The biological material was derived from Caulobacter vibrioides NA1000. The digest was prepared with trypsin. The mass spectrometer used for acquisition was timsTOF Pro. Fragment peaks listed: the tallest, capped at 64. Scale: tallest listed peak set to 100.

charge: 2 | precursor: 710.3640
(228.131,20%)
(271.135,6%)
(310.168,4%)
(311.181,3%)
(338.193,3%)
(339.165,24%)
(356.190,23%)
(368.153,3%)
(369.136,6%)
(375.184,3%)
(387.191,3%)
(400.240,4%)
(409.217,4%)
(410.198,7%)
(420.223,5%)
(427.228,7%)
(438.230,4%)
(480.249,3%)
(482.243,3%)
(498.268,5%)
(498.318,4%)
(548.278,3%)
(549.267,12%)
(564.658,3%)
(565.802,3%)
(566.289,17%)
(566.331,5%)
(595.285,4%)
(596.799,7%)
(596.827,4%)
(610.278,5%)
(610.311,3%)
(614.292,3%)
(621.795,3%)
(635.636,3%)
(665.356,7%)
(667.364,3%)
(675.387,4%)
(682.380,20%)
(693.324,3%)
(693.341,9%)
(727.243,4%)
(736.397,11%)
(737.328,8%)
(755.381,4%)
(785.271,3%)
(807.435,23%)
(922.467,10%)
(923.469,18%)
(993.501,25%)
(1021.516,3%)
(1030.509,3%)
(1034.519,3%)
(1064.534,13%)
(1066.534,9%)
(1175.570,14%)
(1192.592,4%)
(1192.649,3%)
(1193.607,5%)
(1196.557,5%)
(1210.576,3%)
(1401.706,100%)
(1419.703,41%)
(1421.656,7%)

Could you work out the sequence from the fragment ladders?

The precursor ion (m/z 710.3640, charge 2+) has a neutral mass of 1418.713 Da.

y ions in order from the C-terminus, measured from water plus a proton (19.018):
y 438.230: +419.212 = an unread stretch
y 566.289: +128.059 = Q
y 665.356: +99.067 = V
y 736.397: +71.041 = A
y 807.435: +71.038 = A
y 922.467: +115.032 = D
y 993.501: +71.034 = A
y 1064.534: +71.033 = A
y 1192.592: +128.058 = Q
Final y -> MH+: 227.13 = possibly A + R, or L/I + N, or Q + V (order not shown)

The b ions, taken from the N-terminus, build up from a proton (1.007):
b2 228.131: +227.124 = possibly A + R, or L/I + N, or Q + V (order not shown)
b3 356.190: +128.059 = Q
b4 427.228: +71.038 = A
b5 498.268: +71.040 = A
b 755.381: +257.113 = possibly A + W, or E + Q (order not shown)

The steps fix {227.124}QAADAAVQ{419.212}, where a mass stands for residues that they leave open.

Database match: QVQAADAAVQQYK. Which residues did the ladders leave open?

QV accounts for the 227.124 gap (calc. 227.127).
QYK accounts for the 419.212 gap (calc. 419.217).
Peptide mass: 1418.715 Da (calculated).

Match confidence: 0.99
Annotated peaks: 438.230 is y3, 566.289 is y4, 665.356 is y5, 736.397 is y6, 807.435 is y7, 922.467 is y8, 993.501 is y9, 1064.534 is y10, 1192.592 is y11, 596.799 is y11^2+, 228.131 is b2, 356.190 is b3, 427.228 is b4, 498.268 is b5, 755.381 is b8, 420.223 is y3-H2O, 548.278 is y4-H2O, 549.267 is y4-NH3, 1175.570 is y11-NH3, 339.165 is b3-NH3, 409.217 is b4-H2O, 410.198 is b4-NH3, 480.249 is b5-H2O, 595.285 is b6-H2O